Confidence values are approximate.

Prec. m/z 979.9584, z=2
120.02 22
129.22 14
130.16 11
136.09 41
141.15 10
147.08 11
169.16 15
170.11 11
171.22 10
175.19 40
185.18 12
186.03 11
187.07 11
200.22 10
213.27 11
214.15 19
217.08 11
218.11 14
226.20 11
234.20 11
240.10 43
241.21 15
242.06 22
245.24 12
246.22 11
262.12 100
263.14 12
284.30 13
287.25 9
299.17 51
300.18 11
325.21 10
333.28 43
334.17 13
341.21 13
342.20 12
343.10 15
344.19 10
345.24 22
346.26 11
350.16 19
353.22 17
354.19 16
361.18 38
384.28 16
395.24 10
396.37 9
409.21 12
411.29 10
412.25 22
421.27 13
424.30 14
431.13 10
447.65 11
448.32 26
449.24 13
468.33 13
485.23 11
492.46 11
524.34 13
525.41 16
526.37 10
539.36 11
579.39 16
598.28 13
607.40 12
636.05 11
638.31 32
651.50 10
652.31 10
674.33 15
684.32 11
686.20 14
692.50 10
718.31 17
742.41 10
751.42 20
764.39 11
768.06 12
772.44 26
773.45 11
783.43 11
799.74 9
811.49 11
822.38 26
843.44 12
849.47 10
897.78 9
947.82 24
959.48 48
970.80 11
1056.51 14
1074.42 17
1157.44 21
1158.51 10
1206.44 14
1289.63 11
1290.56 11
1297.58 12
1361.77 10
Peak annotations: y1 at 175.19, y5 at 638.31, y6 at 751.42, y7 at 822.38, y8 at 959.48, y9 at 1074.42, y12^2 at 718.31, y14^2 at 849.47, b2 at 262.12, b3 at 361.18, b4 at 524.34, y9-18 at 1056.51, b3-18 at 343.10, a2 at 234.20, a3 at 333.28, Y immonium at 136.09
Match: FNVYTIM(+15.99)DHALGNYER 0.99
Formula: C87H127N23O27S | Monoisotopic mass: 1957.8992 Da | Precursor mass error: +1.5 ppm | Bonds covered: 9 of 15 | Species: Salmonella phage | Neutral mass: 1957.902 Da | Residues whose order the peaks leave open: F1-N2, T5-M7, G12-E15

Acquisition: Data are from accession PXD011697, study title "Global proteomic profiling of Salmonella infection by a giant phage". In terms of species, the sample is from Salmonella phage SPN3US. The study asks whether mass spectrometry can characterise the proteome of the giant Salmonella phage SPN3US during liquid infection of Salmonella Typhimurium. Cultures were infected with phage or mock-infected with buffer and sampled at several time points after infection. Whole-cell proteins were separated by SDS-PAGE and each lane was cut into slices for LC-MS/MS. The protein sample was treated with trypsin for digestion. These spectra were measured on Orbitrap Fusion Lumos. The fragment scans are low resolution (about ±0.5 m/z).